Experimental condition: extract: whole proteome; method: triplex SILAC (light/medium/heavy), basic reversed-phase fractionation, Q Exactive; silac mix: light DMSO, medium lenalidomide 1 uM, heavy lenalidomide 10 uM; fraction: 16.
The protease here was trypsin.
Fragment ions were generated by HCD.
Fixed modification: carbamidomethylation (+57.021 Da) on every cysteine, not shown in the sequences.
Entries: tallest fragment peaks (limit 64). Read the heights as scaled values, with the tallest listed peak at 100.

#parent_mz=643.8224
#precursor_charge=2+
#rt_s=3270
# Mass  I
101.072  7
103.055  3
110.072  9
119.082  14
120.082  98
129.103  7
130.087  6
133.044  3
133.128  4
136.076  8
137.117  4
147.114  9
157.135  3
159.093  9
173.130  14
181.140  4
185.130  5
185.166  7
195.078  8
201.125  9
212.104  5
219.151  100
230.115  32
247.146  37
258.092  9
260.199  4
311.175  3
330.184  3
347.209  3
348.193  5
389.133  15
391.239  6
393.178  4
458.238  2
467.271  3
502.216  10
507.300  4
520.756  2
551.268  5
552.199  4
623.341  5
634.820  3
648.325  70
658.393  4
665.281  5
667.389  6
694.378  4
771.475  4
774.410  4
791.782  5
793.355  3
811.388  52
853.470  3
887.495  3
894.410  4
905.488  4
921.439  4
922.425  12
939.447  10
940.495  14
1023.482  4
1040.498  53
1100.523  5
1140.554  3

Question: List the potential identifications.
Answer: FVTQYPCMIK (confident)

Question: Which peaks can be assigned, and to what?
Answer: 147.114 is y1, 260.199 is y2, 391.239 is y3, 551.268 is y4, 648.325 is y5, 811.388 is y6, 939.447 is y7, 1040.498 is y8, 520.756 is y8++, 247.146 is b2, 348.193 is b3, 129.103 is y1-H2O, 130.087 is y1-NH3, 922.425 is y7-NH3, 330.184 is b3-H2O, 458.238 is b4-H2O, 219.151 is a2, 634.820 is precursor-H2O++, 173.130 is int. VT-CO, 201.125 is int. VT, 212.104 is int. TQ-H2O, 230.115 is int. TQ, 258.092 is int. PC, 389.133 is int. PCM, 393.178 is int. TQY, 502.216 is int. PCMI, 552.199 is int. YPCM, 101.072 is imm. Q, 120.082 is imm. F, 133.044 is imm. C(cam), 136.076 is imm. Y

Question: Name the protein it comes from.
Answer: Zinc finger protein 292 (ZNF292, O60281), residues 2382 to 2391.